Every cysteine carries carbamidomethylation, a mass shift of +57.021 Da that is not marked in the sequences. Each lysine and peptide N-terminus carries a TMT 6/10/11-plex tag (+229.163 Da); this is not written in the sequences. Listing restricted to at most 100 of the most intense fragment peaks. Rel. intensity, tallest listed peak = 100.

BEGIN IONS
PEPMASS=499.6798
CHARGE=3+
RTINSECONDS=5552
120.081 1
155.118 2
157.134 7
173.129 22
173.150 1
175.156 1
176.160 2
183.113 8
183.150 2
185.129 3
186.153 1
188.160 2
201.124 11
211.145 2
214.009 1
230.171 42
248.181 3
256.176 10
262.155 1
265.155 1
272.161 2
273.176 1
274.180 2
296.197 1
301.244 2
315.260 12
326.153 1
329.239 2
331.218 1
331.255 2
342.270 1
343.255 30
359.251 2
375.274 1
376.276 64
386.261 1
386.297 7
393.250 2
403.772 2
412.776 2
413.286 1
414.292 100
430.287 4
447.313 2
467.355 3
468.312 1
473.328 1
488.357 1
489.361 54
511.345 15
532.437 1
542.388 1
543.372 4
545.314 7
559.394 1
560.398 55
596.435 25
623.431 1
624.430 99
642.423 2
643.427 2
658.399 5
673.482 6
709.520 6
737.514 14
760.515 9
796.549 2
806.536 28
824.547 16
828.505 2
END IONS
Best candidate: LAPLISIALK [0.99]
PTMs: only the fixed ones | Formula: C66[13C]8H131N13[15N]2O16 | Calculated monoisotopic mass: 1496.0107 Da | Error: +4.6 ppm | Intensity explained: 89% | Bonds covered: 9 of 9 | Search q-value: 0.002 | Protein match: Phosphoglucomutase-1 (Pgm1, Q9D0F9) | Organism: Mus musculus | Neutral mass: 1496.018 Da | Cleavage: one end was not made by the enzyme
Assignments:
157.134	internal-IA-CO
173.129	internal-IS-CO
183.113	internal-IS-H2O
183.150	internal-PL-CO
185.129	internal-IA
201.124	internal-IS
211.145	internal-PL
230.171	cleaved tag
272.161	internal-SIA
315.260	a1
343.255	b1
359.251	y1-NH3
376.276	y1
386.297	a2
414.292	b2
489.361	y2
511.345	b3
542.388	y3-H2O
543.372	y3-NH3
560.398	y3
596.435	a4
624.430	b4
673.482	y4
709.520	a5
737.514	b5
760.515	y5
796.549	a6
806.536	b6-H2O
824.547	b6

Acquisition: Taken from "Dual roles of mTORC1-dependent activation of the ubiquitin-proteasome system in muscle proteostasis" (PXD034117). Organism: Mus musculus. Conditions of this sample: material: skeletal muscle. Protease used: trypsin. For these measurements the instrument was Q Exactive HF.